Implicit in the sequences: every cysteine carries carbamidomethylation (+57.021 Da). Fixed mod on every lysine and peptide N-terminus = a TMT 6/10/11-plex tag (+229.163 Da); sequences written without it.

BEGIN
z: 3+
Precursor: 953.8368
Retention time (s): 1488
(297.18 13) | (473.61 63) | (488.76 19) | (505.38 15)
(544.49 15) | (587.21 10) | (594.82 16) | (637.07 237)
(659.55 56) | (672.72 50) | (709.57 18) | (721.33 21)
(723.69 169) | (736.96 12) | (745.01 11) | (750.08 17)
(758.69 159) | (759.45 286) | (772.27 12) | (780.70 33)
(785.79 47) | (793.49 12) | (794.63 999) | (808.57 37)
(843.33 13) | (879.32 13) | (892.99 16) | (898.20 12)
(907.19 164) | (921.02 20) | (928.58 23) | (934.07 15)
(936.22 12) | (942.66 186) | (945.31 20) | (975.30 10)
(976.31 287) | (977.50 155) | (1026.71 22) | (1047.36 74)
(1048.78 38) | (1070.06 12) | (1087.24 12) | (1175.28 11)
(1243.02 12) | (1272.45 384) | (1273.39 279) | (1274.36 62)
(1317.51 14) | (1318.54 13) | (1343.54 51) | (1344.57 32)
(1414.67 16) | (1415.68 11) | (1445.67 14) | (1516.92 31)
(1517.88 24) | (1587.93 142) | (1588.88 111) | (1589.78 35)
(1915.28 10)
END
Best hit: KGEGDAATEQAAPQAPASSEEK - 99%
Chemical formula: C112[13C]12H202N29[15N]3O44; Monoisotopic mass: 2858.4866 Da; Precursor mass error: +0.7 ppm; Share of listed intensity explained: 78%; Bonds covered: 9 of 21; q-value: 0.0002; Protein match: Neuromodulin (GAP43, P17677); Taxon: Homo sapiens; Precursor neutral mass: 2858.489 Da; Order not fixed by the main ion series: K1-D5, A6-E9, P13-Q14, P16-A17, S19-K22
Matched peaks:
y4: 721.33
y7: 976.31
y8: 1047.36
y10: 1272.45
y10^2: 637.07
y11: 1343.54
y11^2: 672.72
y12: 1414.67
b5^2: 473.61
b9^2: 659.55
b10^2: 723.69
b11^2: 758.69
b12: 1587.93
b12^2: 794.63
b14^2: 907.19
b15^2: 942.66
b17^2: 1026.71
y7 iso1: 977.50
y10 iso1: 1273.39
y11 iso1: 1344.57
y12 iso1: 1415.68
b12 iso1: 1588.88

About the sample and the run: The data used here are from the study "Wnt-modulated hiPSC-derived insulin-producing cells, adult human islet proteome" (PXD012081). Organism(s): Homo sapiens. Sample conditions: run type: fraction series; material: hiPSC-derived pancreatic endocrine cells and adult pancreatic islets (mixed in TMT pool); extract: basic pH reversed-phase peptide fraction. Peptides were generated by digestion with trypsin. Peptides were fragmented with CID and the spectra were recorded on Orbitrap Fusion. Expect fragment mass errors of up to 0.5 m/z.